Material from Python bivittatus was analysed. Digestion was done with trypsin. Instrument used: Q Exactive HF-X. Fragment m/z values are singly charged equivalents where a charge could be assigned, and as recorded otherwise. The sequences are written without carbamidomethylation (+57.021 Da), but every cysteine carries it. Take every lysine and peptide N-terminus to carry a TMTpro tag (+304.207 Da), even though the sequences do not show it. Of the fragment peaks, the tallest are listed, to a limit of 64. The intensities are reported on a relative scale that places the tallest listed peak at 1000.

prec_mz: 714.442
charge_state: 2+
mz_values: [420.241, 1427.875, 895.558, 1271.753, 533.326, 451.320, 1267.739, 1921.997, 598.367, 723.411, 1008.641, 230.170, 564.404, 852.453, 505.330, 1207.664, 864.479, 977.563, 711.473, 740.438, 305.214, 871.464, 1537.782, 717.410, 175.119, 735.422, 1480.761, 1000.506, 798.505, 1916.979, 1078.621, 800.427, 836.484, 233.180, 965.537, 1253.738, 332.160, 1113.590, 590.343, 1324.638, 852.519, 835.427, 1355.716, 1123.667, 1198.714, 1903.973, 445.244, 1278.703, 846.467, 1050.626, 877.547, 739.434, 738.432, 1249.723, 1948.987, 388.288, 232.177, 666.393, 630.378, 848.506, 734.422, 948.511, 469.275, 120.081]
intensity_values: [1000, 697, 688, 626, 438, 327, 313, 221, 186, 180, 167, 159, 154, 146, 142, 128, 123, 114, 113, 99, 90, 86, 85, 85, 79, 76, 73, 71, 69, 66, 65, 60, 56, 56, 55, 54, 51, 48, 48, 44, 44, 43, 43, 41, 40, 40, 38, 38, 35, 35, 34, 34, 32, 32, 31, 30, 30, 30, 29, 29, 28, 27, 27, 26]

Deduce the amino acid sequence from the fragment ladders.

The precursor is at m/z 714.442, its charge is 2+, and its neutral mass is 1426.869 Da.

Reading from the C-terminal end, the y series starts at water plus a proton (19.018):
y1 451.320: +432.302 = K(+304.21)
y2 564.404: +113.084 = L/I
y3 711.473: +147.069 = F
y4 798.505: +87.032 = S
y5 895.558: +97.053 = P
y6 1008.641: +113.083 = L/I
Spacing between the final y ion and MH+: 419.24 = D with the terminal +304.21

b ions in order from the N-terminus, measured from a proton (1.007):
b1 420.241: +419.234 = D with the terminal +304.21
b2 533.326: +113.085 = L/I
b3 630.378: +97.052 = P
b4 717.410: +87.032 = S
b5 864.479: +147.069 = F
b6 977.563: +113.084 = L/I
What is left from the last b ion to MH+ less water: 432.30 = K(+304.21)

The matched peptide reads DIPSFLK and has a calculated mass of 1426.868 Da. Telling L from I takes more than these masses.

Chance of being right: 0.99
Annotation:
| m/z | ion |
|---|---|
| 451.320 | y1 |
| 564.404 | y2 |
| 711.473 | y3 |
| 798.505 | y4 |
| 895.558 | y5 |
| 1008.641 | y6 |
| 420.241 | b1 |
| 533.326 | b2 |
| 630.378 | b3 |
| 717.410 | b4 |
| 864.479 | b5 |
| 977.563 | b6 |
| 877.547 | y5-H2O |
| 846.467 | b5-H2O |
| 505.330 | a2 |
| 836.484 | a5 |
| 1427.875 | prec |
| 332.160 | PSF internal |
| 445.244 | IPSF internal |
| 120.081 | immonium F |
| 305.214 | tag ion |